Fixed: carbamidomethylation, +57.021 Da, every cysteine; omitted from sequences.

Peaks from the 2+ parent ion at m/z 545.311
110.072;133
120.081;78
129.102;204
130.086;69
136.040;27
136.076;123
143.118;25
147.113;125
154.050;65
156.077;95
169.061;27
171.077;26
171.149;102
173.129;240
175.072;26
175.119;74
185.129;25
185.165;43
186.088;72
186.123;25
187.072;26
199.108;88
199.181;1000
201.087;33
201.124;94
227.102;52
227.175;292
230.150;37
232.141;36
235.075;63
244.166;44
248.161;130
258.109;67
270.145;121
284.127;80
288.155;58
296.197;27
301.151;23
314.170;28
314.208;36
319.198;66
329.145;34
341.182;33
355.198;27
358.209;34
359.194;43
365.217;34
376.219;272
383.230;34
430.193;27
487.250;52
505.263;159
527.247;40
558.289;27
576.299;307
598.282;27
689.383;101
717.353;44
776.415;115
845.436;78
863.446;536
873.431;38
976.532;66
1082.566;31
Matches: {"LLSSIAEGATK": "99%"}
Modified residues: none | Molecular formula: C47H84N12O17 | Monoisotopic mass: 1088.6077 Da | Share of listed intensity explained: 74% | Bonds covered: 10 of 10 | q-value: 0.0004 | Order not shown by the fragments: none
Peak assignments: 199.181 a2, 863.446 y9, 576.299 y6, 227.175 b2, 376.219 y4, 173.129 int. LS-CO, 129.102 y1-H2O, 505.263 y5, 248.161 y2, 147.113 y1, 270.145 int. LSS-H2O, 776.415 y8, 689.383 y7, 201.124 int. LS, 845.436 y9-H2O, 130.086 y1-NH3, 258.109 int. AEG, 976.532 y10, 319.198 y3, 288.155 int. LSS, 487.250 y5-H2O, 359.194 y4-NH3, 230.150 y2-H2O, 314.208 b3, 358.209 y4-H2O, 329.145 int. AEGA, 383.230 b4-H2O, 201.087 int. AE, 314.170 int. IAE, 296.197 b3-H2O, 558.289 y6-H2O, 169.061 int. EG-H2O, 187.072 int. EG, 175.072 int. SS, 185.129 int. IA

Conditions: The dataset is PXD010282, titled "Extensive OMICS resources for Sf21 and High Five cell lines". Species in the dataset: Spodoptera frugiperda and Trichoplusia ni. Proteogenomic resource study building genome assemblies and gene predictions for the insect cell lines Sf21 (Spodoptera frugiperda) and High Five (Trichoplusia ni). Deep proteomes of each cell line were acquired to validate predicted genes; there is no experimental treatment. Conditions of this sample: strain: Sf21; material: cells; extract: tryptic peptides, high pH reversed-phase prefractionated; method: MaxQuant Andromeda peak list, HCD FTMS. Digested with trypsin. Fragment m/z values are singly charged equivalents where a charge could be assigned, and as recorded otherwise.